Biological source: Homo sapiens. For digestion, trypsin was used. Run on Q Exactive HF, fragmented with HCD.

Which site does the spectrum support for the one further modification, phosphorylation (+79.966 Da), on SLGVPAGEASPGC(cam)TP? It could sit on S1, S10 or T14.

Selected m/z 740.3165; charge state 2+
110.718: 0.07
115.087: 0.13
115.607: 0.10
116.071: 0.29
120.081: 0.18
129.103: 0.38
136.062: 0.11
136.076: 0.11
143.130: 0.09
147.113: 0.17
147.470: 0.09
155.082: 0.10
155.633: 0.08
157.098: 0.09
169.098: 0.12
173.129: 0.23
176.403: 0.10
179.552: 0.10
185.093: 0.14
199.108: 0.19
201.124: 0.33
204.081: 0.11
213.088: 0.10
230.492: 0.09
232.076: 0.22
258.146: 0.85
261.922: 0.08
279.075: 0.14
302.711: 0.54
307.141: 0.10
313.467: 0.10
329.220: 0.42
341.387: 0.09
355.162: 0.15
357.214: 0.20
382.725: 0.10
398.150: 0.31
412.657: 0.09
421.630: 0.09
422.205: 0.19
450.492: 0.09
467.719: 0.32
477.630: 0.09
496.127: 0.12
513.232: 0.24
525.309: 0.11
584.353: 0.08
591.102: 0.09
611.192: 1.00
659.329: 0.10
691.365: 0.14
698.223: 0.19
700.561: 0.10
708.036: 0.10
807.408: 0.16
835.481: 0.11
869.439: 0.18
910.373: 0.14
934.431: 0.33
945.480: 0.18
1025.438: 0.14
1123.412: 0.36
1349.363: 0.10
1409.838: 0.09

Evidence: y5 at 611.192 and b10 at 869.439. Fits T14. Does not fit S10. Supporting ion data: b3 at 258.146, y5 at 611.192 and y11 at 1123.412. Fit: T14, not S1. The position is T14, as in SLGVPAGEASPGC(cam)T(ph)P.

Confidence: high, 99%
Explained peaks:
611.19	y5
258.15	b3
329.22	a4
1123.41	y11
201.12	b2
116.07	y1
513.23	int PAGEAS
173.13	a2
357.21	b4
698.22	y6
199.11	y2-H3PO4
869.44	b10
355.16	int PAGE
279.08	y2-H2O
1025.44	y11-H3PO4
496.13	y4-H2O
525.31	b6